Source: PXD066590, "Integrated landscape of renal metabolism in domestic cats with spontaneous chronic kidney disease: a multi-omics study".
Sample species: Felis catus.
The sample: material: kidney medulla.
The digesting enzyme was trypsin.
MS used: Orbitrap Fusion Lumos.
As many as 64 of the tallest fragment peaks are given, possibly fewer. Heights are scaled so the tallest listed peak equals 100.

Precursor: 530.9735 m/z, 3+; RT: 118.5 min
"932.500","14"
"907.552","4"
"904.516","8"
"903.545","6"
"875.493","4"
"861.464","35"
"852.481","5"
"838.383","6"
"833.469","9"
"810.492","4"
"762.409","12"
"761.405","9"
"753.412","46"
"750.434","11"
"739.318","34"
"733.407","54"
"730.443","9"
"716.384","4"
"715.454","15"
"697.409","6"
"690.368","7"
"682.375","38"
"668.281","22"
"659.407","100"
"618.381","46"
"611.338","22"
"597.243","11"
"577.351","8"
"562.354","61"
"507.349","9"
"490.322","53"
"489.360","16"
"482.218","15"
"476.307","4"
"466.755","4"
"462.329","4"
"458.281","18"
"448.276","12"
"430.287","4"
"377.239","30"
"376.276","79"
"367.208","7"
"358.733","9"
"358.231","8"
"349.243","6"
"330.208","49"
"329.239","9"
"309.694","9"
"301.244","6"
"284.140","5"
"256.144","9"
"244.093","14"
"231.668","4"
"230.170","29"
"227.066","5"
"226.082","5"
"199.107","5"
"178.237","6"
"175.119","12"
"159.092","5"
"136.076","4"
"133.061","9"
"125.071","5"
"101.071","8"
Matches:
#1 (tmt)-FLQDQAPWK(tmt), 0.99
Mods: a TMT 6/10/11-plex tag on the N-terminus and a TMT 6/10/11-plex tag on K9 | Error: +0.9 ppm | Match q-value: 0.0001 | From protein: NADH dehydrogenase [ubiquinone] 1 beta subcomplex subunit 6 (NDUFB6, A0ABI7X9C8) | Residues: 50-58
Interpreted peaks:
m/z 101.071: imm. Q
m/z 159.092: imm. W
m/z 230.170: cleaved tag
m/z 244.093: internal-QD
m/z 256.144: internal-PW-28
m/z 284.140: internal-PW
m/z 330.208: y3^2
m/z 349.243: a1
m/z 376.276: y1
m/z 377.239: b1
m/z 462.329: a2
m/z 490.322: b2
m/z 562.354: y2
m/z 618.381: b3
m/z 659.407: y3
m/z 716.384: b4-17
m/z 730.443: y4
m/z 733.407: b4
m/z 833.469: a5
m/z 861.464: b5
m/z 932.500: b6
Probably co-isolated: (tmt)-AFYAAVAADC(cam)FR (3+, m/z 530.94): y1 175.119, b2 448.276, y3 482.218, y4 597.243, b3 611.338, y5 668.281, b4 682.375, y6 739.318, b5 753.412, y7 838.383, b6 852.481